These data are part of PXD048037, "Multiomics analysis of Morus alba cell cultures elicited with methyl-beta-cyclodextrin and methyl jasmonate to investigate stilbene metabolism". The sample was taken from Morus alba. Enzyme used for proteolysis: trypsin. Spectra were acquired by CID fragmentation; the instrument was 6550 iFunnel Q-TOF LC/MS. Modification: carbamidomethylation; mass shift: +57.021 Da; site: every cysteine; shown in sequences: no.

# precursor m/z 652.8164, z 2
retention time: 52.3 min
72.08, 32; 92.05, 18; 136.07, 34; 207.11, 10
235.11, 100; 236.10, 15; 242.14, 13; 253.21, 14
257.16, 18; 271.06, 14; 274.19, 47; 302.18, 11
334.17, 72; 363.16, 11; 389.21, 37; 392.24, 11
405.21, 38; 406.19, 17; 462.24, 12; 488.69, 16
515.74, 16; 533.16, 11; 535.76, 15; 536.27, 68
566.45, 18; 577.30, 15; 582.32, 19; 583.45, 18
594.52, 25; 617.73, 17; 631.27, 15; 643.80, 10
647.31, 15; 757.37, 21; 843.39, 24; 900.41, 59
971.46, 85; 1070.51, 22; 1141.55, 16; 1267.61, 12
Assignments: 274.19: y2+, 389.21: y3+, 843.39: y7+, 900.41: y8+, 971.46: y9+, 1070.51: y10+, 535.76: y10++, 1141.55: y11+, 235.11: b2+, 334.17: b3+, 405.21: b4+, 462.24: b5+, 257.16: y2-NH3+, 207.11: a2+, 643.80: precursor-H2O++, 72.08: imm. V, 136.07: imm. Y
Suggested sequence: YAVAGSGYFDVR, 99%
Calculated mass: 1303.6197 Da | Share of listed intensity explained: 61% | Backbone bonds with an ion: 7 of 11 | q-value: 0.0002 | Protein match: Acireductone dioxygenase (L484_013321, W9SLZ2) | Position in protein: 462-473 | Measured neutral mass: 1303.618 Da